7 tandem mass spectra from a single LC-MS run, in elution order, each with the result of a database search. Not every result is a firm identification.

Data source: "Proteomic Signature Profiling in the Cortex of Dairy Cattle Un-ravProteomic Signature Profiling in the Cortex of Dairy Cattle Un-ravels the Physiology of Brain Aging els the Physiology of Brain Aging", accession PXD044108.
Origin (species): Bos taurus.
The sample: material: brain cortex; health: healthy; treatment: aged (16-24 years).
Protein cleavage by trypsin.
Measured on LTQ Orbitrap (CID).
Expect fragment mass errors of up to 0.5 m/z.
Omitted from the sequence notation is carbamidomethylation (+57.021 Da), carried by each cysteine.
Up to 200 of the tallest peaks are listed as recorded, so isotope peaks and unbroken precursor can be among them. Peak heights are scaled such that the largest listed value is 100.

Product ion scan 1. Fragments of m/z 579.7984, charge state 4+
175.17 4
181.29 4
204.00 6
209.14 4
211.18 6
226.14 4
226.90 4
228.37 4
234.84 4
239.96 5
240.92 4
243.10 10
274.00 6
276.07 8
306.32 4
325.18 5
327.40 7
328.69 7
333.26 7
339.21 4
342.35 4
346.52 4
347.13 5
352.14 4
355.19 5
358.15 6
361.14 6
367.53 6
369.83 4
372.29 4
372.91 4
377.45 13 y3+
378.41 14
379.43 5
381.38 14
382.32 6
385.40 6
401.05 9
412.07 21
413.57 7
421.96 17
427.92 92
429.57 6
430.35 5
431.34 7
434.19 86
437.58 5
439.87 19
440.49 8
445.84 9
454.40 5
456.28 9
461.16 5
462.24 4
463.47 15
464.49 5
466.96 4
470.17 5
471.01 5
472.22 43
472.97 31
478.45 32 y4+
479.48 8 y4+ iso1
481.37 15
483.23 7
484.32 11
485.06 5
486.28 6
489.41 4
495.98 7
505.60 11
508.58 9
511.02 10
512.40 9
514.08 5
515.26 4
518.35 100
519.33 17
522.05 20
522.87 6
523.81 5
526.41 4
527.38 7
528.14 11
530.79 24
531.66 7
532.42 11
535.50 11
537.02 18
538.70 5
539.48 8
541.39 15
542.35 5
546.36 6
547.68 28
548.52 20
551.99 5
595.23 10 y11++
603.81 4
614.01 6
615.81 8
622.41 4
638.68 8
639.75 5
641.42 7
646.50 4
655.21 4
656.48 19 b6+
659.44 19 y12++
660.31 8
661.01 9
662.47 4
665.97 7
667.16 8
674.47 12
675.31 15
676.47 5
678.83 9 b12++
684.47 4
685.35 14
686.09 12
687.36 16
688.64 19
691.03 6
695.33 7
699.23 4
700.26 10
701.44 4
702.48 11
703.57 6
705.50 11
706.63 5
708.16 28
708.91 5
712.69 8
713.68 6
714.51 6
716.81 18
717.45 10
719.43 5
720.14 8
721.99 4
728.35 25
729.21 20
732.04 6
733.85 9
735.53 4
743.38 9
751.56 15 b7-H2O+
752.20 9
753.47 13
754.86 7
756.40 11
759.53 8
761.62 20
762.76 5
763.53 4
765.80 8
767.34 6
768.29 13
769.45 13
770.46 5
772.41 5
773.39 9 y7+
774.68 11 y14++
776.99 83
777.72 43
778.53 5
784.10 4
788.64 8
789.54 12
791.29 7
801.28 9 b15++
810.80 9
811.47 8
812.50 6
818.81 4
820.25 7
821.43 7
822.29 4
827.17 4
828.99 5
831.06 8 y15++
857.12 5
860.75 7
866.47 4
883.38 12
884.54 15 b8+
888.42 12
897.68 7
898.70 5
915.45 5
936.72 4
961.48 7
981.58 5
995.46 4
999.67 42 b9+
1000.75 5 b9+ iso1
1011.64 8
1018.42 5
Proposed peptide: GDKELLIDN[+0.9840]EKVTSGHTTTTR - strong
Mass error: +1.7 ppm; Matched intensity: 10%; Bonds covered: 10 of 20; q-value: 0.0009; Organism: Bos taurus

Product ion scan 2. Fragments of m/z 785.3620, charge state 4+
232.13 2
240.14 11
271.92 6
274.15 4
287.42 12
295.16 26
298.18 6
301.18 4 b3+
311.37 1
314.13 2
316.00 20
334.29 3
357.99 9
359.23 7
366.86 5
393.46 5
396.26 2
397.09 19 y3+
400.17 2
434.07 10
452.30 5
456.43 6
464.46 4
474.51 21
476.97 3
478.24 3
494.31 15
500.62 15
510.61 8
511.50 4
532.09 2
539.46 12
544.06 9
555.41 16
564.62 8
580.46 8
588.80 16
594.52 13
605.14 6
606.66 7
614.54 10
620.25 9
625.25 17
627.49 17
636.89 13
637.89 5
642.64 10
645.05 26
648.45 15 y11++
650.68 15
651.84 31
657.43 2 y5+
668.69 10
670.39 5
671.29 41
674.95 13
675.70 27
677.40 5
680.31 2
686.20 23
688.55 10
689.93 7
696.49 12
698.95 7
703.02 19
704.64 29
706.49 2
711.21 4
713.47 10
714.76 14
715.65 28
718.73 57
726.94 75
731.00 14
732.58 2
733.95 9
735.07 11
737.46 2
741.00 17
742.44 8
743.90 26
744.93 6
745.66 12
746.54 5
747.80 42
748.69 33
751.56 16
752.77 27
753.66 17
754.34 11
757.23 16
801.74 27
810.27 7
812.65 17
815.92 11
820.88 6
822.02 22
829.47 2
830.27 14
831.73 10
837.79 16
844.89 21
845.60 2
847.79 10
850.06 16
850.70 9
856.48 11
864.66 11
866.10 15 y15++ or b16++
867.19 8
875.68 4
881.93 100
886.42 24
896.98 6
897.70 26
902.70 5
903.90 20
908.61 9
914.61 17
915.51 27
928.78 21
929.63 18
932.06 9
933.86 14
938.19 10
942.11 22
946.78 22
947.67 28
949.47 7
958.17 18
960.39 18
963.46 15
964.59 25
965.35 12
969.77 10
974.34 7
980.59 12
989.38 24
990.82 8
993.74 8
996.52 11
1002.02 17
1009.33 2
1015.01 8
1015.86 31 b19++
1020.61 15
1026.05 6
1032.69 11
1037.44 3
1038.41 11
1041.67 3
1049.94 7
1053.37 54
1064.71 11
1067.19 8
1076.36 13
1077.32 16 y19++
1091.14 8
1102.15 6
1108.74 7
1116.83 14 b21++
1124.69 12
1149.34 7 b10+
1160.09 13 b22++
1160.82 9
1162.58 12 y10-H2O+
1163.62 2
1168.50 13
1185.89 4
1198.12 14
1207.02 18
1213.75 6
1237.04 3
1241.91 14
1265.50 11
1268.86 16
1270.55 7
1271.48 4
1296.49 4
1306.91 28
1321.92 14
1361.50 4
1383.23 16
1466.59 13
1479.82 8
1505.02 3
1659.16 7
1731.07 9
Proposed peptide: N[+0.9840]GQPESEDKYGTTPPQLDADSSYFLYSK - strong / NGQPESEDKYGTTPPQLDADSSYFLYSK isolated at M+1 - very weak
Mass error: +6.4 ppm; Matched intensity: 6%; Bonds covered: 9 of 27; Organism: Bos taurus

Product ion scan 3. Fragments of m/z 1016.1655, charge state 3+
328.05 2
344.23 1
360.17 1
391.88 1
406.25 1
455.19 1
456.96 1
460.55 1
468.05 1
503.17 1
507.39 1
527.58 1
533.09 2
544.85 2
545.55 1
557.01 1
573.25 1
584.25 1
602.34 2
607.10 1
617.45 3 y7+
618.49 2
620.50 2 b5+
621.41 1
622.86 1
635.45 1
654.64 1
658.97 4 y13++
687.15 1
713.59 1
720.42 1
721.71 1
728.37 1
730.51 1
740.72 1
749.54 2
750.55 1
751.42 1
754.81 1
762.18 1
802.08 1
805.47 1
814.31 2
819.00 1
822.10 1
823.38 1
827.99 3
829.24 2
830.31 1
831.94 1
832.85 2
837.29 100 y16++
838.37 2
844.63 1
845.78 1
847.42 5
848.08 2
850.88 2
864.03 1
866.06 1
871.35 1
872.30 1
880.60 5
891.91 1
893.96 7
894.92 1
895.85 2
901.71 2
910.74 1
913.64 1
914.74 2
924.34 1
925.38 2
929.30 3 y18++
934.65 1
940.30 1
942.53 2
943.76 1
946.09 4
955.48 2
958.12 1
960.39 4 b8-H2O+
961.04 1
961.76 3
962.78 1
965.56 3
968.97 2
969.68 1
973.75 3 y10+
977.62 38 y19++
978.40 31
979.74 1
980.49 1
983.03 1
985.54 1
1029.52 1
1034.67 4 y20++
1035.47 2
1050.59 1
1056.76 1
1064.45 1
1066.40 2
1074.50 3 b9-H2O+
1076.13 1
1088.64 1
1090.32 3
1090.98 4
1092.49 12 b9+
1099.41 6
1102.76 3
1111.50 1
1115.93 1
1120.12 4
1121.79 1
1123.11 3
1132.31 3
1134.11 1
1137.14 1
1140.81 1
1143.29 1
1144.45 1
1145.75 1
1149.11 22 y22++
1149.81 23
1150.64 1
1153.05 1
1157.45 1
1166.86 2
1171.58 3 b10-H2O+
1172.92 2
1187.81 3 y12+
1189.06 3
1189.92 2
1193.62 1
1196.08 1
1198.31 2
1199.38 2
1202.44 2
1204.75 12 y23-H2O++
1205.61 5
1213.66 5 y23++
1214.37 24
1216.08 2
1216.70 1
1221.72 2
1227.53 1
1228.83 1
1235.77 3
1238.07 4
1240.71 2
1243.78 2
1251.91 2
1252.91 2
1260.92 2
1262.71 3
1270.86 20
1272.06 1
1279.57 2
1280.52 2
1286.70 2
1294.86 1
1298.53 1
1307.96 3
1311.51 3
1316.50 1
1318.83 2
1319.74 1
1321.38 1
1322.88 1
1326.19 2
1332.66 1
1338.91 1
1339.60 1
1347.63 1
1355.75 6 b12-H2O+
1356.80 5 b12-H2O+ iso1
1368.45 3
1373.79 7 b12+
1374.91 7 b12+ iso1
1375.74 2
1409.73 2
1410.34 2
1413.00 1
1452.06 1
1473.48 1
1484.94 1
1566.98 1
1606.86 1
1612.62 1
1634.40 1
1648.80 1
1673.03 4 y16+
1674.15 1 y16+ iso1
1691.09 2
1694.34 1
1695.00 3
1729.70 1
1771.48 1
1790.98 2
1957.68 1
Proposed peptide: EVDYLETQNPALPCVEVDEKVTGGPGTK isolated at M+1 - strong
Matched intensity: 40%; Bonds covered: 10 of 27; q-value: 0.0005; Organism: Bos taurus

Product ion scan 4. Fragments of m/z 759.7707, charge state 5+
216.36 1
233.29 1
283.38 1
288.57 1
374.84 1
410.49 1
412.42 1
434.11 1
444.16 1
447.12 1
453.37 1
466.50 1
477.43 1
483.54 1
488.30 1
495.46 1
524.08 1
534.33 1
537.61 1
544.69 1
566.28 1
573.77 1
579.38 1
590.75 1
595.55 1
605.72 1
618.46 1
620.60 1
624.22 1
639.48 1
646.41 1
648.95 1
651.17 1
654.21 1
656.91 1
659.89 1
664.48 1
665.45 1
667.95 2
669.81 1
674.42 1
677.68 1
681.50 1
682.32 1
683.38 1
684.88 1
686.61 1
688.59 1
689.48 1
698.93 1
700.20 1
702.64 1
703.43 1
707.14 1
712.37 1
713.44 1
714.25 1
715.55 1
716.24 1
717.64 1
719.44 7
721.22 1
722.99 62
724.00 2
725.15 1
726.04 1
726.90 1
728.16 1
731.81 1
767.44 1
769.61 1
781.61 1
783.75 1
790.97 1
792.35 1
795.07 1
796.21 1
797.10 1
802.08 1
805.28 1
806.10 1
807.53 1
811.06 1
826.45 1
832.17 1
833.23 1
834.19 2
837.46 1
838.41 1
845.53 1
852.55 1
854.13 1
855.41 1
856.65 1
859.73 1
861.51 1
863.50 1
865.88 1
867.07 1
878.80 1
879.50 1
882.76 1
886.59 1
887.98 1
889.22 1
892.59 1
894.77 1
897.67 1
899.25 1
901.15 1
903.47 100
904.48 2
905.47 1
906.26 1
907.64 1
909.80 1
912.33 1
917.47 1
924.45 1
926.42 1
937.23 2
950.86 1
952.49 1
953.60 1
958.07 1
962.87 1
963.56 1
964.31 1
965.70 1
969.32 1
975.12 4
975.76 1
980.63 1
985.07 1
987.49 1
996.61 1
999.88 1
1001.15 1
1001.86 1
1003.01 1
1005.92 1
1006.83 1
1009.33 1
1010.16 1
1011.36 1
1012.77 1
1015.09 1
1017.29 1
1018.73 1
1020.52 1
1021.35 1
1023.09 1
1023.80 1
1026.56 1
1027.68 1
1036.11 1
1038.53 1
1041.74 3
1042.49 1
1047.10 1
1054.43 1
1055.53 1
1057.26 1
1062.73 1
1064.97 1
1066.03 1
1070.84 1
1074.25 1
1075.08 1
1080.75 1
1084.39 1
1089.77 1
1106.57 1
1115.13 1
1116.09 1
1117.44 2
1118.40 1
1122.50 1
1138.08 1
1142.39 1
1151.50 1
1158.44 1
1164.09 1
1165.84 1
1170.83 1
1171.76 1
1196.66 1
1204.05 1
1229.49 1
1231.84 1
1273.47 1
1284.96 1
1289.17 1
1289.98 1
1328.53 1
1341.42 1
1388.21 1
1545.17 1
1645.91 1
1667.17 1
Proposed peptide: QASVGAGIPYSVPAWSCQMICGSGLKAVCLAAQSIR isolated at M+1 - very weak / QASVGAGIPYSVPAWSCQMICGSGLKAVCLAAQ[+0.9840]SIR - very weak / QASVGAGIPYSVPAWSCQ[+0.9840]MICGSGLKAVCLAAQSIR - very weak / Q[+0.9840]ASVGAGIPYSVPAWSCQMICGSGLKAVCLAAQSIR - very weak

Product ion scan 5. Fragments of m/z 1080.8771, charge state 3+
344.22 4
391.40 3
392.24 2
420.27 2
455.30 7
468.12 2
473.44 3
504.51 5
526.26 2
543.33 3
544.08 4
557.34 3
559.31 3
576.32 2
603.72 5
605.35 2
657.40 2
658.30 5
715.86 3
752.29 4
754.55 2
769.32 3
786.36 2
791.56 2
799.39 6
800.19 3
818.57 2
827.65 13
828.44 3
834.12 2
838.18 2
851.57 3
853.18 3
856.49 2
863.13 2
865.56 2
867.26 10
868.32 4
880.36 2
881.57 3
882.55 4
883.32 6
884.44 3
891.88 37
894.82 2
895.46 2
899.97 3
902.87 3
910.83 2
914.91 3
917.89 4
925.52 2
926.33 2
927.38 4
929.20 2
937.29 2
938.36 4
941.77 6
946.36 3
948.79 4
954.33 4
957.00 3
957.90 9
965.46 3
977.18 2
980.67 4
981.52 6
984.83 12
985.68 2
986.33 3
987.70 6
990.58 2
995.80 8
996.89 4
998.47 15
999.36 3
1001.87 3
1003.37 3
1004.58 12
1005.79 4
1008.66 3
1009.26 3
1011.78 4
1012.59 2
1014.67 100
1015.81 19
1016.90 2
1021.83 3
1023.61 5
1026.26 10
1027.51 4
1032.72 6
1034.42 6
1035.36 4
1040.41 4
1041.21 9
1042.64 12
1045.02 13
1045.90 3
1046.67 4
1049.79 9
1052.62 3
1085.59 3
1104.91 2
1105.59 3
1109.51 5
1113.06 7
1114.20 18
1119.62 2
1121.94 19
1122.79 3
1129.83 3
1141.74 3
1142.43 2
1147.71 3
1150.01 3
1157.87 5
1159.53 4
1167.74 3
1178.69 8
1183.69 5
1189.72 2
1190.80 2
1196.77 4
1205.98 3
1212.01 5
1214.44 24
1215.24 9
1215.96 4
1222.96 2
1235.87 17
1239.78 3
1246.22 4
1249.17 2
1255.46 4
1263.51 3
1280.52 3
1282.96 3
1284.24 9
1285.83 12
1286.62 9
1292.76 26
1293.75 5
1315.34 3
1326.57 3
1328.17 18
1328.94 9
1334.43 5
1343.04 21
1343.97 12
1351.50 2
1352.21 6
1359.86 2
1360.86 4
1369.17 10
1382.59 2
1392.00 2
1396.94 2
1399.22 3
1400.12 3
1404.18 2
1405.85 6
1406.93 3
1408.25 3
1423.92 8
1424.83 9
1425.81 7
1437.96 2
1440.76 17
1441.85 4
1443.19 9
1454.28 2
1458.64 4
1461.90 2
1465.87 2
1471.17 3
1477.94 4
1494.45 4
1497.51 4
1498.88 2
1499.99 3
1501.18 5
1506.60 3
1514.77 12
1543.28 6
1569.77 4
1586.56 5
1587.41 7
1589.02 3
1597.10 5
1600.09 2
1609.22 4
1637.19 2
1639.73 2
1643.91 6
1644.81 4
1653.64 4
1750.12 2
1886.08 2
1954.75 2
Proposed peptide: unassigned

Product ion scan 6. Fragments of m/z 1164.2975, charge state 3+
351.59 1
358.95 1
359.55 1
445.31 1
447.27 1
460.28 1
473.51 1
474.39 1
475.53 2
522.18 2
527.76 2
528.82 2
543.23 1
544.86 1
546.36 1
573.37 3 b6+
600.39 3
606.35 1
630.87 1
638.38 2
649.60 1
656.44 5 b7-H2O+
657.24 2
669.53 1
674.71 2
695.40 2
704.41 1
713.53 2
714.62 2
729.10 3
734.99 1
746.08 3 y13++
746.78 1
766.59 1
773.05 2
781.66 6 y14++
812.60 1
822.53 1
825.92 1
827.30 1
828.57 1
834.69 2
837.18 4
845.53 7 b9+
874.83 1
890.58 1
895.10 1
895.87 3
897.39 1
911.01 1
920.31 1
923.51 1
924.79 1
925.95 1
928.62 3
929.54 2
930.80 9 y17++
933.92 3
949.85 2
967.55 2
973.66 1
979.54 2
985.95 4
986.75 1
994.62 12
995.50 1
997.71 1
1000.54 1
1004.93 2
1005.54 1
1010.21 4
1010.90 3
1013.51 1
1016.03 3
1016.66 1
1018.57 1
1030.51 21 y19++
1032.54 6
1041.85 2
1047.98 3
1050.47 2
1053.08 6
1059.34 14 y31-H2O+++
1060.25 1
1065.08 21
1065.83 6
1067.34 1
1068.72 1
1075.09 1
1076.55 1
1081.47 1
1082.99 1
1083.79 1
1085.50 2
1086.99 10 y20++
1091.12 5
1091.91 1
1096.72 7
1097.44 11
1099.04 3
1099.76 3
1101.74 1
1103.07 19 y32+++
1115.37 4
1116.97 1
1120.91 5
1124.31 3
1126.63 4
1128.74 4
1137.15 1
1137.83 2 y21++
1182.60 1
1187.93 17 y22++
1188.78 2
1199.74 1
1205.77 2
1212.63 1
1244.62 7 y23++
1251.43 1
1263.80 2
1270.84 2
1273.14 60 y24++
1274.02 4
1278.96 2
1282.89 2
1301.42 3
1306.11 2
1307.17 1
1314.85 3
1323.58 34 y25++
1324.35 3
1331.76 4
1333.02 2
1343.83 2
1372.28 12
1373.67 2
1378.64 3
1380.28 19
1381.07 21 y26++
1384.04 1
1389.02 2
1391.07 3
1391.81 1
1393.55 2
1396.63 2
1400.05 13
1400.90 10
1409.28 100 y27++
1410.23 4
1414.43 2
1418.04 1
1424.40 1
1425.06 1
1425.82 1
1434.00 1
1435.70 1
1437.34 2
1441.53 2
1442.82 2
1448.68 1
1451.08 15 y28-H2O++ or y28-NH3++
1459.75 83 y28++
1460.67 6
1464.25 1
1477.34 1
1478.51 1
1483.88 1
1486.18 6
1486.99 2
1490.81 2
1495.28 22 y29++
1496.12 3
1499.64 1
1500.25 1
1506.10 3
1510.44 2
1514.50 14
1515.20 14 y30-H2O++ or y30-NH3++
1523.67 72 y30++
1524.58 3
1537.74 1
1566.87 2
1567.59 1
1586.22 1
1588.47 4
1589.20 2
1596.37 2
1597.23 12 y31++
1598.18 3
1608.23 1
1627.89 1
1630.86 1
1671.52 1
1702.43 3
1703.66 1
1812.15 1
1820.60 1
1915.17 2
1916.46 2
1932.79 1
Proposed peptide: IALFGATGNTGLTTLAQAVQ[+0.9840]AGYEVTVLVRDPSR - moderate / IALFGATGNTGLTTLAQ[+0.9840]AVQAGYEVTVLVRDPSR - very weak
Organism: Bos taurus

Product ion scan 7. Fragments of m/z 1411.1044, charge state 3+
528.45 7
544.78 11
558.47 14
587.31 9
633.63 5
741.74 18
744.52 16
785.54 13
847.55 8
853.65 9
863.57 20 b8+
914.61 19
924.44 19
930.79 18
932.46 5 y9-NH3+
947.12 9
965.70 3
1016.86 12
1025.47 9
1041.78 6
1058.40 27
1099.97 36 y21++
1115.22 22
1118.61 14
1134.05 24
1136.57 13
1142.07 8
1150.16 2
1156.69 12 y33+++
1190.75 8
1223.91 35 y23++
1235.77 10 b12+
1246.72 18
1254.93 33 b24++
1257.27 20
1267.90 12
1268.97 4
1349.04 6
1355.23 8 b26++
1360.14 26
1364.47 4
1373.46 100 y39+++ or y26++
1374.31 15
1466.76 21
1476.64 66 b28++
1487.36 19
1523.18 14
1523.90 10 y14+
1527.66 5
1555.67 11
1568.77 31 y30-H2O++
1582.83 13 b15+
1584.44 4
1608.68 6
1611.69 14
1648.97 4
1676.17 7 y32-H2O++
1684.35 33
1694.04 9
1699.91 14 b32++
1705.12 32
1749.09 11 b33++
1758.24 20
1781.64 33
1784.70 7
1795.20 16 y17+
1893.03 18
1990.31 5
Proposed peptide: LLSHSLLVTLASHLPSDFTPAVHASLDKFLAN[+0.9840]VSTVLTSK - moderate / LLSHSLLVTLASHLPSDFTPAVHASLDKFLANVSTVLTSK isolated at M+1 - very weak